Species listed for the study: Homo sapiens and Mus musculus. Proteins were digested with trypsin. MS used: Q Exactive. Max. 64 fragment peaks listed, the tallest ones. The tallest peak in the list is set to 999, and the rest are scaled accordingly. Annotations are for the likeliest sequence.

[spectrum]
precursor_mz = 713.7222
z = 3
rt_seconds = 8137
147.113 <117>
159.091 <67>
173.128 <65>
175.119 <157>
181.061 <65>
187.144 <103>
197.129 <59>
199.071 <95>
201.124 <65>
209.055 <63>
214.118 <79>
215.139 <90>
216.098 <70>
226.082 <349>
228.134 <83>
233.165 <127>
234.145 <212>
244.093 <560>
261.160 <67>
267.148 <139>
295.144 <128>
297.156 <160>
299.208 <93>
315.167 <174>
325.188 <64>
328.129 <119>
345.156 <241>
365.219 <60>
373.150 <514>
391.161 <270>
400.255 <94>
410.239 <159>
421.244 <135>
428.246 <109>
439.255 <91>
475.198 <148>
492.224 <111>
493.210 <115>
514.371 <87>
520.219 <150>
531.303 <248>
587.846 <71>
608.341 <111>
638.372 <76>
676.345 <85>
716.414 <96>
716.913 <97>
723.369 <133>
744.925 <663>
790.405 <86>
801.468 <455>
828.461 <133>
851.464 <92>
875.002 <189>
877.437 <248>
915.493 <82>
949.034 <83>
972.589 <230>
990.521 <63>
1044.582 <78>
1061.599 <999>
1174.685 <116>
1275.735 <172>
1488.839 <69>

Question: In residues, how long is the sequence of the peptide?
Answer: It contains 19 residues.

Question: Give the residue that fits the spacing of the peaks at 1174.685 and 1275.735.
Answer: Taking the difference yields 101.050, in agreement with threonine (T), residue mass 101.048.

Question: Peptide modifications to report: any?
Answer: No modifications to list.

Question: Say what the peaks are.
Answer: y1 (147.113); y2 (234.145); y5 (608.341); y6 (723.369); y7 (851.464); y9 (1061.599); y9^2 (531.303); y10 (1174.685); y10^2 (587.846); y11 (1275.735); y11^2 (638.372); y13^2 (716.414); y14 (1488.839); y14^2 (744.925); y15^2 (801.468); y16^2 (875.002); b2 (244.093); b3 (391.161); y9-17 (1044.582); b2-18 (226.082); b3-18 (373.150); b4-18 (520.219); a2 (216.098); internal VT-28 (173.128); internal TL-28 (187.144); internal TL-18 (197.129); internal VT (201.124); internal GGV (214.118); internal TL (215.139); internal NL (228.134); internal FL-28 (233.165); internal FL (261.160); internal FF-28 (267.148); internal FF (295.144); internal NLS-18 (297.156); internal NLS (315.167); y13^2 13C (716.913)

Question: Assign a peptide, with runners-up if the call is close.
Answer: ENFFLGGVTLPLKDFNLSK
Probability correct: 0.99
Close rivals: none close

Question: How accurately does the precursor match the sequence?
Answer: The calculated m/z is 713.7210, so the error is +1.7 ppm.